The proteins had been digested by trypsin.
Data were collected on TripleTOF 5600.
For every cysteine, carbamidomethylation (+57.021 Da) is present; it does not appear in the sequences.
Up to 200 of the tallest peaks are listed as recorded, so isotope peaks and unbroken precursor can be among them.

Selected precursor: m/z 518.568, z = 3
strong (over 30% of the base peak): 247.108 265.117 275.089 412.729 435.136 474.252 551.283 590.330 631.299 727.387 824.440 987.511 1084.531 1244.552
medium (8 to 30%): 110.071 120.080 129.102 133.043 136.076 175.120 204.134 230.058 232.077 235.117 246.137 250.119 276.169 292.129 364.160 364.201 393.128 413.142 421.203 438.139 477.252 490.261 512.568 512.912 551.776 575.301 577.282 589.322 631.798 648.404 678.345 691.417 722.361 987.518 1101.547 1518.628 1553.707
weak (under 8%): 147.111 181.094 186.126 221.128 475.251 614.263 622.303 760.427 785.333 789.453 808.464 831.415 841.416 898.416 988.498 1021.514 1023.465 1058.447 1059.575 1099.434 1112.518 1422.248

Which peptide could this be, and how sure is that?
EYCNYPHLLCGK
Probability correct: 0.99

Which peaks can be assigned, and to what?
147.111 y1, 204.134 y2, 364.160 y3, 477.252 y4, 590.330 y5, 727.387 y6, 364.201 y6++, 824.440 y7, 412.729 y7++, 987.511 y8, 1101.547 y9, 551.283 y9++, 631.299 y10++, 129.102 y1-H2O, 1084.531 y9-NH3, 1244.552 y10-NH3, 435.136 b3-H2O, 265.117 a2, 512.568 precursor-H2O+++, 235.117 int. PH, 438.139 int. YCN, 110.071 imm H, 133.043 imm C(cam), 136.076 imm Y, 631.798 y10++ iso1

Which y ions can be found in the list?
y1, y2, y3, y4, y5, y6, y7, y8, y9 and y10.

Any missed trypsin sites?
None were missed.